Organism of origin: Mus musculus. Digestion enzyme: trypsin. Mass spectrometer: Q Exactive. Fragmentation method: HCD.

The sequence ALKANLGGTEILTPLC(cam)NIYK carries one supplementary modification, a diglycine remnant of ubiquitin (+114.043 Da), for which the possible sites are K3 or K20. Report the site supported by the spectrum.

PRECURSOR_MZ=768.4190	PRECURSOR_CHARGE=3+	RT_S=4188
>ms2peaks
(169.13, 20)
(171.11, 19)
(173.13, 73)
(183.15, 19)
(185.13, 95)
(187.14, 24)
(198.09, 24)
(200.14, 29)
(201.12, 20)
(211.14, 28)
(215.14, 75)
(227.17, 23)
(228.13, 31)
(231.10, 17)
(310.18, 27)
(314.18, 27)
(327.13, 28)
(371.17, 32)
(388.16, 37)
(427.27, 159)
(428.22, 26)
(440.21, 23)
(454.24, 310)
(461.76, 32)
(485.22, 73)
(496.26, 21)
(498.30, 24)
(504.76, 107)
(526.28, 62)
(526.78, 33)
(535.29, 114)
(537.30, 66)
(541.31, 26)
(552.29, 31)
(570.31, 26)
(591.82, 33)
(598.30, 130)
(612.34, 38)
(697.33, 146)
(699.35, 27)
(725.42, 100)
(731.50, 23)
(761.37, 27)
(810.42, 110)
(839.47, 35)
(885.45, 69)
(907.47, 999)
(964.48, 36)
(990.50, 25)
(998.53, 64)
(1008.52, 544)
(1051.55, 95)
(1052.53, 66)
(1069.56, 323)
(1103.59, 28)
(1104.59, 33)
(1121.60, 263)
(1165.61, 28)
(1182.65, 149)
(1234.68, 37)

The position is K3, as in ALK(gg)ANLGGTEILTPLC(cam)NIYK. Ion evidence (y(7) at 907.47, y(8) at 1008.52 and b(10) at 1069.56) fits K3, not K20.

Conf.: 99%
Matched peaks: 171.11 [internal LG], 183.15 [internal PL-CO], 185.13 [b(2)], 187.14 [internal LT-CO], 200.14 [internal NL-CO], 211.14 [internal PL], 215.14 [internal LT], 227.17 [internal IL], 228.13 [internal NL], 231.10 [internal TE], 310.18 [y(2)], 314.18 [internal K(gg)A], 371.17 [internal PLC(cam)], 388.16 [internal LC(cam)N], 427.27 [b(3)], 428.22 [internal K(gg)AN], 454.24 [y(7)++], 461.76 [b(9)-H2O++], 485.22 [internal PLC(cam)N], 498.30 [b(4)], 504.76 [y(8)++], 526.28 [b(10)-H2O++], 535.29 [b(10)++], 537.30 [y(4)], 541.31 [internal LK(gg)AN], 552.29 [y(9)-H2O++], 591.82 [b(11)++], 598.30 [internal PLC(cam)NI], 612.34 [b(5)], 697.33 [y(5)], 725.42 [b(6)], 761.37 [internal PLC(cam)NIY], 810.42 [y(6)], 839.47 [b(8)], 907.47 [y(7)], 990.50 [y(8)-H2O], 1008.52 [y(8)], 1051.55 [b(10)-H2O], 1052.53 [b(10)-NH3], 1069.56 [b(10)], 1103.59 [y(9)-H2O], 1104.59 [y(9)-H2O M+1], 1121.60 [y(9)], 1165.61 [b(11)-NH3], 1182.65 [b(11)], 1234.68 [y(10)]